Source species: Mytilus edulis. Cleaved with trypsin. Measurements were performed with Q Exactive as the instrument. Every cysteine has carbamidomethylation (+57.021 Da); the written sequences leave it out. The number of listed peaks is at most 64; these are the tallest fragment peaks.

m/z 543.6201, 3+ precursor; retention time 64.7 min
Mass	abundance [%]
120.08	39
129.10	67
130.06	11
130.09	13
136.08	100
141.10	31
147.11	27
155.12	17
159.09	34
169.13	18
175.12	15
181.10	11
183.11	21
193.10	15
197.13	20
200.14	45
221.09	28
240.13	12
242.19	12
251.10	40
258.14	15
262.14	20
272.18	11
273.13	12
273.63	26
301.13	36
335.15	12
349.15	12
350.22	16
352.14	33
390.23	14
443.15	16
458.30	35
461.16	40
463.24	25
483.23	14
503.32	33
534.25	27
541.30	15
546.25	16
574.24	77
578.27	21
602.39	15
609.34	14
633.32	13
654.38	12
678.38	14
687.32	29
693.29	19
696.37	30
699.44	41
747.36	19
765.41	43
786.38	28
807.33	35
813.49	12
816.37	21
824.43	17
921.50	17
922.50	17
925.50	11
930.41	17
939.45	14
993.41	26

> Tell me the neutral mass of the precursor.
Subtract 1.00728 from the m/z and multiply the result by 3: 1627.838 Da.

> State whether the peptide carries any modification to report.
Negative.

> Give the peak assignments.
147.11 [y1+ +K] | 262.14 [y2+ +D] | 390.23 [y3+ +K] | 503.32 [y4+ +L] | 602.39 [y5+ +V] | 699.44 [y6+ +P] | 350.22 [y6++] | 813.49 [y7+ +N] | 301.13 [b2+ +HY] | 461.16 [b3+ +C] | 574.24 [b4+ +I] | 687.32 [b5+ +I] | 816.37 [b6+ +E] | 930.41 [b7+ +N] | 129.10 [y1-H2O+] | 130.09 [y1-NH3+] | 925.50 [y8-NH3+] | 443.15 [b3-H2O+] | 273.13 [a2+] | 546.25 [a4+] | 136.08 [imm Y]

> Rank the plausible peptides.
- HYCIIENPVLKDK, confident
Probable co-eluting peptide: YGVSGYPTLK [z=2] - 221.09 [b2+] | 458.30 [y4+] | 678.38 [y6+] | 765.41 [y7+] | 921.50 [y9+]